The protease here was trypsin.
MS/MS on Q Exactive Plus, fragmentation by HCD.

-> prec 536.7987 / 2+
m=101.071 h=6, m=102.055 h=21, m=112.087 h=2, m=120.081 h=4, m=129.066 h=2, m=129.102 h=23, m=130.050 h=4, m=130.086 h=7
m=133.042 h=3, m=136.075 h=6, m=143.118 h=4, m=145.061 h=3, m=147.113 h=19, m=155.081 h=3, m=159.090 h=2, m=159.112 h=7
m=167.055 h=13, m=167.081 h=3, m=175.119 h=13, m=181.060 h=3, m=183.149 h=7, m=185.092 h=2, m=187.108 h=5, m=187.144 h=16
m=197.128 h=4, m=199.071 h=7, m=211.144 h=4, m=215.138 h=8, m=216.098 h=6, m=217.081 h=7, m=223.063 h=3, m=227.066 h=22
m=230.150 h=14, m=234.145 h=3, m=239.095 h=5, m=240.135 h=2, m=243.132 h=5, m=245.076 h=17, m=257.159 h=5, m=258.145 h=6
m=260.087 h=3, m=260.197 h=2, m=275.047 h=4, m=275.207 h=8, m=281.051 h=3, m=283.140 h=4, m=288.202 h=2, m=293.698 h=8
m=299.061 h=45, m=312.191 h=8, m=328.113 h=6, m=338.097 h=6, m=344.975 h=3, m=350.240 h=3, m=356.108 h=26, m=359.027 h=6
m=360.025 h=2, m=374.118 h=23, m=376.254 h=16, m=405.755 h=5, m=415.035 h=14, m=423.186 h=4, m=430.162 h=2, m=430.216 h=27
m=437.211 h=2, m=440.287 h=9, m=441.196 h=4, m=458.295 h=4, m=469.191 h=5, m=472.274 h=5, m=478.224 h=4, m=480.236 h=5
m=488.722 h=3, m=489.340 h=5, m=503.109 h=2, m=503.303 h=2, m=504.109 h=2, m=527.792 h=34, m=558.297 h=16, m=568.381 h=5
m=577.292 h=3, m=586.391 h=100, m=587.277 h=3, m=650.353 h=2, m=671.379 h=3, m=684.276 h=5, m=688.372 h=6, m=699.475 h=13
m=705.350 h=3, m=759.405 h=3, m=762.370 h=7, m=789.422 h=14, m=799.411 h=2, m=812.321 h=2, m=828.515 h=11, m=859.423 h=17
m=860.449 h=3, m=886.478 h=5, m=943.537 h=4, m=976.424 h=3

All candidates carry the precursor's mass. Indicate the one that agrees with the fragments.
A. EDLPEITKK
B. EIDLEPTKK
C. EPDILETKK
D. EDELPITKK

Answer: D

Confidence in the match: very high
Matched peaks: a1 (102.06); y1-H2O (129.10); y1-NH3 (130.09); y1 (147.11); internal LP-CO (183.15); internal IT-CO (187.14); internal IT-H2O (197.13); internal LP (211.14); internal IT (215.14); a2 (217.08); b2-H2O (227.07); internal TK (230.15); internal EL (243.13); b2 (245.08); y2 (275.21); y5++ (293.70); internal PIT (312.19); y6++ (350.24); b3-H2O (356.11); b3 (374.12); y3 (376.25); y7-H2O++ (405.76); internal PITK (440.29); b4-H2O (469.19); y8++ (472.27); y4 (489.34); parent-H2O++ (527.79); y5-H2O (568.38); y5 (586.39); y6 (699.48); y7 (828.52); y8 (943.54)